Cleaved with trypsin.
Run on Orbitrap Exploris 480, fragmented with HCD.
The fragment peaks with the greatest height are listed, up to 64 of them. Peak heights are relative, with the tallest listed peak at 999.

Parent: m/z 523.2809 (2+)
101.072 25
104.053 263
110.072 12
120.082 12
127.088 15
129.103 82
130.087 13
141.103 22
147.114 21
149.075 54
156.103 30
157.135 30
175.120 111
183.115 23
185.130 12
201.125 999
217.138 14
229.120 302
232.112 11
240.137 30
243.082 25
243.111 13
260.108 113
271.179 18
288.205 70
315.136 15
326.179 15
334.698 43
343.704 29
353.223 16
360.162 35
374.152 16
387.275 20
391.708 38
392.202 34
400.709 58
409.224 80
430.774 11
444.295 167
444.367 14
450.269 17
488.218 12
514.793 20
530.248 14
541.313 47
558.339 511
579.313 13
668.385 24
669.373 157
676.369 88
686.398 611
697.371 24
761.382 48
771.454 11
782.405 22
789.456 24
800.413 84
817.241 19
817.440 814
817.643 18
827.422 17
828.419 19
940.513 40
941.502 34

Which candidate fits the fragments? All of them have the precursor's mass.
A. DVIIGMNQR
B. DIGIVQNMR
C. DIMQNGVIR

C, sequence DIMQNGVIR. How many b and y ions match? 1 for A, 4 for B and 12 for C.

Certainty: 0.99
Fragment annotation: 175.120 -> y1 | 288.205 -> y2 | 387.275 -> y3 | 444.295 -> y4 | 558.339 -> y5 | 686.398 -> y6 | 343.704 -> y6++ | 817.440 -> y7 | 409.224 -> y7++ | 229.120 -> b2 | 360.162 -> b3 | 488.218 -> b4 | 271.179 -> y2-NH3 | 541.313 -> y5-NH3 | 669.373 -> y6-NH3 | 800.413 -> y7-NH3 | 400.709 -> y7-NH3++ | 201.125 -> a2 | 232.112 -> int. MQ-CO | 243.111 -> int. QN | 260.108 -> int. MQ | 374.152 -> int. MQN | 101.072 -> immonium Q | 104.053 -> immonium M